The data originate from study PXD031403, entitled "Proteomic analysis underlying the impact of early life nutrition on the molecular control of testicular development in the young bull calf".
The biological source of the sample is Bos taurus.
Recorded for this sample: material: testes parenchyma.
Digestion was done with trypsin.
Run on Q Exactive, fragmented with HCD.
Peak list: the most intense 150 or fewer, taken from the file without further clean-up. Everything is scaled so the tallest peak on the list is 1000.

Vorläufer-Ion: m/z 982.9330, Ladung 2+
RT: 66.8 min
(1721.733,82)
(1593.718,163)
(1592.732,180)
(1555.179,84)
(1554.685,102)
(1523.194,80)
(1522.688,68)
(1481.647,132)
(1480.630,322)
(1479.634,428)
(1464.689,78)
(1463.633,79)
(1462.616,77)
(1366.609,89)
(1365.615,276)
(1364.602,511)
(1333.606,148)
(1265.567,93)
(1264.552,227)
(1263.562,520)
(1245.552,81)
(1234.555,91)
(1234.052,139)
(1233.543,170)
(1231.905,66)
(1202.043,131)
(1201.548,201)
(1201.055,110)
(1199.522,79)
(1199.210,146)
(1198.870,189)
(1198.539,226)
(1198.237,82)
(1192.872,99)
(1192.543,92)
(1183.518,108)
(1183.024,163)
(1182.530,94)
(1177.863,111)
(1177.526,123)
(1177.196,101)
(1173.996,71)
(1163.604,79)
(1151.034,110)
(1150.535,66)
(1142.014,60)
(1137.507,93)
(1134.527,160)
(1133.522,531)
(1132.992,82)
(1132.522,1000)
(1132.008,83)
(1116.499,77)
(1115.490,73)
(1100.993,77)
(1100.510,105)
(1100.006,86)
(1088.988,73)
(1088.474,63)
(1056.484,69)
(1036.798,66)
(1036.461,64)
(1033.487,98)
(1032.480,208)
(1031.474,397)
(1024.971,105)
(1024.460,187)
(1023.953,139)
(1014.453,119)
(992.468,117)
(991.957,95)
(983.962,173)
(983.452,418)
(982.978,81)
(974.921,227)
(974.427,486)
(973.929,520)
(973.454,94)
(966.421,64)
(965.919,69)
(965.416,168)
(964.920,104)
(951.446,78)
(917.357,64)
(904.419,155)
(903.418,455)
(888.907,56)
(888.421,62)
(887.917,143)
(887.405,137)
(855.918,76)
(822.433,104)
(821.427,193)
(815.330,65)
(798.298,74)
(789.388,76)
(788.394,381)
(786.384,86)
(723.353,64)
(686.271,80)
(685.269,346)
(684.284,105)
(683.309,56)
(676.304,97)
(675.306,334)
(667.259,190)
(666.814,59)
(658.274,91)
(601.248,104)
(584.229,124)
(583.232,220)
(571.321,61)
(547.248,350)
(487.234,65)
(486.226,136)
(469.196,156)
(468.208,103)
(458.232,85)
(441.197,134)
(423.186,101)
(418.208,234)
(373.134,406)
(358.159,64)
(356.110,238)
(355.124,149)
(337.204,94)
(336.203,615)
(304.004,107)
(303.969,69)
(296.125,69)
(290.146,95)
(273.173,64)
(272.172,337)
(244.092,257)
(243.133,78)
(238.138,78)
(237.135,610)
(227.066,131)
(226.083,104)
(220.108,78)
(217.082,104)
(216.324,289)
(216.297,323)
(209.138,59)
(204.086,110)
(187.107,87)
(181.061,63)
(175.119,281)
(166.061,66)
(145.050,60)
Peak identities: y1 at 175.119, internal-DT at 217.082, b2-H2O at 226.083, b2-NH3 at 227.066, internal-EL at 243.133, b2 at 244.092, y2 at 290.146, b3-H2O at 355.124, b3-NH3 at 356.110, internal-DEL at 358.159, b3 at 373.134, y3 at 418.208, b4-H2O at 468.208, b4-NH3 at 469.196, b4 at 486.226, y4 at 547.248, b5-H2O at 583.232, b5 at 601.248, y5-NH3 at 658.274, y5 at 675.306, y5 isotope at 676.304, b6-H2O at 684.284, b6-NH3 at 685.269, b6-NH3 isotope at 686.271, y6 at 788.394, b7-H2O at 815.330, y7 at 903.418, y7 isotope at 904.419, b8-NH3 at 917.357, precursor-H2O++ at 973.929, precursor-H2O++ isotope at 974.427, precursor-H2O++ 2nd isotope at 974.921, y8-NH3 at 1014.453, y8 at 1031.474, y8 isotope at 1032.480, y8 2nd isotope at 1033.487, y9-NH3 at 1115.490, y9-NH3 isotope at 1116.499, y9 at 1132.522, y9 isotope at 1133.522, y9 2nd isotope at 1134.527, y10-H2O at 1245.552, y10 at 1263.562, y11 at 1364.602, y11 isotope at 1365.615, y11 2nd isotope at 1366.609, y12-NH3 at 1462.616, y12 at 1479.634, y12 isotope at 1480.630, y13 at 1592.732
Best candidate: QDELDTMTQDLQEQDR - 99%
Mods: none
Molecular formula: C77H125N23O35S
Monoisotopic mass: 1963.8429 Da
Share of listed intensity explained: 49%
Cleavages seen: 14 of 15
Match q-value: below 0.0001
Neutral mass: 1963.851 Da